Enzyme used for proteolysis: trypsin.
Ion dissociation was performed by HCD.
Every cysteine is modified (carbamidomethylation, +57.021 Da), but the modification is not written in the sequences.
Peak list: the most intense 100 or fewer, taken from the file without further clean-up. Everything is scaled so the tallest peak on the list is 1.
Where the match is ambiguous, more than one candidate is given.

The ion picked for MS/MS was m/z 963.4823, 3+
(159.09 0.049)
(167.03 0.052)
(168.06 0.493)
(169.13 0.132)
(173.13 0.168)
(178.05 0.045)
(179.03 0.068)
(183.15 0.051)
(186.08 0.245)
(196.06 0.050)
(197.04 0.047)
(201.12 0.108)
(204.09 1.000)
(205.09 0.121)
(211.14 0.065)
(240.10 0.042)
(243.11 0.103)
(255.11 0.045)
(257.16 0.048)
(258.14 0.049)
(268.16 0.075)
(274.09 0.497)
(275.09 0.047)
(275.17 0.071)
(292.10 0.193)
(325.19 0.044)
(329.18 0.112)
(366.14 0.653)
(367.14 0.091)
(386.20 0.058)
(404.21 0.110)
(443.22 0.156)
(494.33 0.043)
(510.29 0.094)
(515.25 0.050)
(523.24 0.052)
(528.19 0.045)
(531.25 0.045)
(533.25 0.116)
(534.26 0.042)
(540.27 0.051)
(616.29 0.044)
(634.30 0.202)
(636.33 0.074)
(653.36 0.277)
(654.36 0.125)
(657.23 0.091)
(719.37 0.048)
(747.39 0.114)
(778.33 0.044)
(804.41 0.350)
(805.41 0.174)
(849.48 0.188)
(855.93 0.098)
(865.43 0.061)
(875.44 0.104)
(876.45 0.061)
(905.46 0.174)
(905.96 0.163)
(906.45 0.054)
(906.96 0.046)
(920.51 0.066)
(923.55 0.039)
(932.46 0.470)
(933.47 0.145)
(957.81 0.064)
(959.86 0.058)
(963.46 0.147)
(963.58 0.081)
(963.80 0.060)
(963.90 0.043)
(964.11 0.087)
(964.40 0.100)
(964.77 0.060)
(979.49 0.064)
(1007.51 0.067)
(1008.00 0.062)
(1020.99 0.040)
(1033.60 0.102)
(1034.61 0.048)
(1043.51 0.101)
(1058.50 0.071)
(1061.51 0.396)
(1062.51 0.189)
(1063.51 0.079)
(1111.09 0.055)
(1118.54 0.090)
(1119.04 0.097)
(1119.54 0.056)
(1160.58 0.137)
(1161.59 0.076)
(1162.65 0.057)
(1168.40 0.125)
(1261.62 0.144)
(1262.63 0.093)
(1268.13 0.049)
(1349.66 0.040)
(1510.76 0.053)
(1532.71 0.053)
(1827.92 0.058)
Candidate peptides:
1) SLQNPLPVALEGCTFTVEGAGLTEEQK (high, 99%)
Calculated mass: 2887.4273 Da
Explained intensity: 47%
Bonds covered: 20 of 26
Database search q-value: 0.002
Observed mass: 2887.425 Da
Peptide ends: one end was not made by the enzyme
Residues the ladder does not order: S1-L2, P7-V8, G12-F15, Q26-K27
Fragment annotation: 932.46 [y9]; 1061.51 [y10]; 804.41 [y7]; 653.36 [b6]; 634.30 [y5]; 1062.51 [y10 isotope]; 849.48 [b8]; 805.41 [y7 isotope]; 173.13 [a2]; 443.22 [b4]; 933.47 [y9 isotope]; 1261.62 [y12]; 1160.58 [y11]; 654.36 [b6 isotope]; 533.25 [y4]; 747.39 [y6]; 329.18 [b3]; 404.21 [y3]; 201.12 [b2]; 875.44 [y8]; 243.11 [int QN]; 1033.60 [b10]; 1119.04 [y21^2+ isotope]; 510.29 [int PVALE]; 1118.54 [y21^2+]; 1063.51 [y10 2nd isotope]; 1161.59 [y11 isotope]; 268.16 [int PVA]; 636.33 [b6-17]; 275.17 [y2]; 920.51 [b9]; 211.14 [int PL]; 957.81 [precursor-17^3+]; 876.45 [y8 isotope]; 386.20 [y3-18]; 1827.92 [b17]; 1162.65 [b11]; 1119.54 [y21^2+ 2nd isotope]; 523.24 [b5-17]; 540.27 [b5]; 183.15 [int PL-28]; 515.25 [y4-18]; 258.14 [y2-17]; 1034.61 [b10 isotope]; 257.16 [y2-18]; 531.25 [y10^2+]; 616.29 [y5-18]; 325.19 [int NPL]; 534.26 [y4 isotope]